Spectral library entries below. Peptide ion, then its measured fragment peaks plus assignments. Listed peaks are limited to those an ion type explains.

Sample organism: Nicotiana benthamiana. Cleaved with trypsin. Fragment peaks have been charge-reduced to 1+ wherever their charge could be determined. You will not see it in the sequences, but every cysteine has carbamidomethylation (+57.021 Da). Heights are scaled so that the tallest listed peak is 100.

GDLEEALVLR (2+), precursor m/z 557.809
```
Mz 102.055 Int 3 <E immonium>
Mz 173.055 Int 6 <b_2>
Mz 175.119 Int 16 <y_1>
Mz 201.123 Int 13 <int(DL-CO)>
Mz 215.139 Int 15 <int(LE-CO)>
Mz 229.118 Int 6 <int(DL)>
Mz 243.134 Int 17 <int(LE)>
Mz 258.145 Int 3 <a_3>
Mz 286.140 Int 17 <b_3>
Mz 288.203 Int 18 <y_2>
Mz 387.271 Int 24 <y_3>
Mz 415.183 Int 3 <b_4>
Mz 500.355 Int 33 <y_4>
Mz 571.392 Int 53 <y_5>
Mz 682.430 Int 3 <y_6-H2O>
Mz 700.434 Int 100 <y_6>
Mz 811.467 Int 12 <y_7-H2O>
Mz 829.477 Int 74 <y_7>
Mz 942.561 Int 8 <y_8>
```
Confidence in the match: almost certain, 99%